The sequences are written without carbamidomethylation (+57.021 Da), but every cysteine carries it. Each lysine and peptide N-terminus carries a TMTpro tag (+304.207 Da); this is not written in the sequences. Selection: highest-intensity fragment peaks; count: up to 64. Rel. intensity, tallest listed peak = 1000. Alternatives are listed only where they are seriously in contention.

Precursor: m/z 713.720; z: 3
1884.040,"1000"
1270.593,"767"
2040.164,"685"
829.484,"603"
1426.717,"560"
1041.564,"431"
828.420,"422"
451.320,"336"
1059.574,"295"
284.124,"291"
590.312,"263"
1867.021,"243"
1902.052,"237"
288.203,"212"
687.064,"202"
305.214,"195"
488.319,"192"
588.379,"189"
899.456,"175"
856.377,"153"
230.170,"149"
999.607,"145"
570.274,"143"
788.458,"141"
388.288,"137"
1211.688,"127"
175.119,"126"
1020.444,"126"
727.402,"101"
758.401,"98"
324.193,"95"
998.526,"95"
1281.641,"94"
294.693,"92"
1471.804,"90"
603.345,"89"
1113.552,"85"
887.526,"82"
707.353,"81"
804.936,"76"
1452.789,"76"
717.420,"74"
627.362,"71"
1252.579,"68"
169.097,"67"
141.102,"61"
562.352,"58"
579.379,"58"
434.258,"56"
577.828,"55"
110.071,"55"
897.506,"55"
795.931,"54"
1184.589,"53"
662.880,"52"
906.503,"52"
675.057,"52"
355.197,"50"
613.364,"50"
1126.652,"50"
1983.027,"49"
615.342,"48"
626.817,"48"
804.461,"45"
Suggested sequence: EGRLS[Phospho]PDIVAEHK
Posterior probability: 99%
Molecular formula: C78[13C]14H154N21[15N]4O30P
Intensity explained: 27%
Cleavages seen: 8 of 12
Fragment ions:
- imm. H, 110.071
- y2²⁺, 294.693
- cleaved tag, 305.214
- b3²⁺, 324.193
- b1, 434.258
- y1, 451.320
- b7²⁺, 570.274
- b8-H3PO4²⁺, 577.828
- y2, 588.379
- b8²⁺, 626.817
- b9-H3PO4²⁺, 627.362
- b10-H3PO4²⁺, 662.880
- y3, 717.420
- b11-H3PO4²⁺, 727.402
- y4, 788.458
- b12-H3PO4²⁺, 795.931
- y12-H3PO4²⁺, 804.461
- b5-H3PO4, 829.484
- y5, 887.526
- b7-H3PO4, 1041.564

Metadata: The sample under study is from Mus musculus. Sample conditions: material: chondrocytes; extract: phosphopeptide enriched (Fe-NTA); fraction: 03. The peptides result from digestion with trypsin. Acquisition instrument: Orbitrap Fusion Lumos.